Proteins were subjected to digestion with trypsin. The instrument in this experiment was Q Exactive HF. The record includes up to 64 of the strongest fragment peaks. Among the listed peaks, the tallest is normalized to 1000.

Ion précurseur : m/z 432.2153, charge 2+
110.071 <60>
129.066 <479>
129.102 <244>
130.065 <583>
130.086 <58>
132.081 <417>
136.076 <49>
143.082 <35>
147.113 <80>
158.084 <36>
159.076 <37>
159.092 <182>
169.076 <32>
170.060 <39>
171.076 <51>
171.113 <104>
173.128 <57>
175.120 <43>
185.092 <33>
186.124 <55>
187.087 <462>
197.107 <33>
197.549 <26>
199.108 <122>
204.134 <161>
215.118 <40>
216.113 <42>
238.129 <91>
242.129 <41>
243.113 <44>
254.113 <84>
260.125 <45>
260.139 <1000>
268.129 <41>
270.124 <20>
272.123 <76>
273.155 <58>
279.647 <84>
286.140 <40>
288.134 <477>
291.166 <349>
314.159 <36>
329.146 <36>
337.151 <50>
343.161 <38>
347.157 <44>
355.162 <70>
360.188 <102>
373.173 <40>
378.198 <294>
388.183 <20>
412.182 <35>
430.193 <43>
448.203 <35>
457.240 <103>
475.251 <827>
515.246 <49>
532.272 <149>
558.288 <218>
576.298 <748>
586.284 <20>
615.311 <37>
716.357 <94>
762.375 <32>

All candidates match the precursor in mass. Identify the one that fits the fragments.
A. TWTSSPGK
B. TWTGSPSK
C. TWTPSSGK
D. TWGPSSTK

The answer is TWTPSSGK, option C. Matched b and y ions: 7 for A, 6 for B, 9 for C and 5 for D.

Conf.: confident, 99%
Ion assignments:
m/z 129.102: y1-H2O
m/z 130.086: y1-NH3
m/z 147.113: y1
m/z 159.092: immonium W
m/z 171.113: internal TP-CO
m/z 185.092: internal PS
m/z 186.124: y2-H2O
m/z 199.108: internal TP
m/z 204.134: y2
m/z 238.129: y5²⁺
m/z 254.113: internal PSS-H2O
m/z 260.139: a2
m/z 268.129: internal TPS-H2O
m/z 270.124: b2-H2O
m/z 272.123: internal PSS
m/z 273.155: y3-H2O
m/z 279.647: y6-H2O²⁺
m/z 286.140: internal TPS
m/z 288.134: b2
m/z 291.166: y3
m/z 329.146: internal PSSG
m/z 360.188: y4-H2O
m/z 373.173: internal TPSS
m/z 378.198: y4
m/z 457.240: y5-H2O
m/z 475.251: y5
m/z 558.288: y6-H2O
m/z 576.298: y6
m/z 762.375: y7